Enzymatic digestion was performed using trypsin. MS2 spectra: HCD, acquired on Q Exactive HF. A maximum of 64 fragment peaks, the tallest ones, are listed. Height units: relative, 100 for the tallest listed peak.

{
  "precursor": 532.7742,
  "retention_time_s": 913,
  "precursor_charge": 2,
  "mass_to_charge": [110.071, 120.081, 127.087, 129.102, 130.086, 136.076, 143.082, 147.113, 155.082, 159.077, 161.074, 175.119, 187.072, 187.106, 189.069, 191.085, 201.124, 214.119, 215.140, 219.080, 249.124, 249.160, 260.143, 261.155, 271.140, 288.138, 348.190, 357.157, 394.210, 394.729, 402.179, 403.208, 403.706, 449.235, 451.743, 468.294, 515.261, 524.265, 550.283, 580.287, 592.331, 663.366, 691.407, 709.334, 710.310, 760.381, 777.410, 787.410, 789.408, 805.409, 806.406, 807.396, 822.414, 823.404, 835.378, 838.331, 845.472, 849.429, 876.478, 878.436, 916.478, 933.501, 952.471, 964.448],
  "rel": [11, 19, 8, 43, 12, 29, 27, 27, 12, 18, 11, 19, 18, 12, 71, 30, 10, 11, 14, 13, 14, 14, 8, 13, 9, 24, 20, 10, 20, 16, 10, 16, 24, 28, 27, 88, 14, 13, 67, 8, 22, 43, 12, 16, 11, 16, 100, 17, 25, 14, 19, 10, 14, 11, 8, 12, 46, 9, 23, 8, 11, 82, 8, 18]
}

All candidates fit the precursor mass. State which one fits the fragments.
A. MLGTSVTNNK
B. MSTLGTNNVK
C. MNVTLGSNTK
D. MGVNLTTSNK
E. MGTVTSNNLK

Option D. Tally of matched b and y ions: 4 for A, 3 for B, 3 for C, 13 for D and 4 for E.

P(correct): 99%
Interpreted peaks: 129.102 (y(1)-H2O), 130.086 (y(1)-NH3), 147.113 (y(1)), 161.074 (a(2)), 189.069 (b(2)), 214.119 (internal VN), 215.140 (internal LT), 260.143 (a(3)), 261.155 (y(2)), 271.140 (internal GVN), 288.138 (b(3)), 348.190 (y(3)), 402.179 (b(4)), 449.235 (y(4)), 515.261 (b(5)), 524.265 (parent-NH3^2), 550.283 (y(5)), 663.366 (y(6)), 760.381 (y(7)-NH3), 777.410 (y(7)), 876.478 (y(8)), 916.478 (y(9)-NH3), 933.501 (y(9))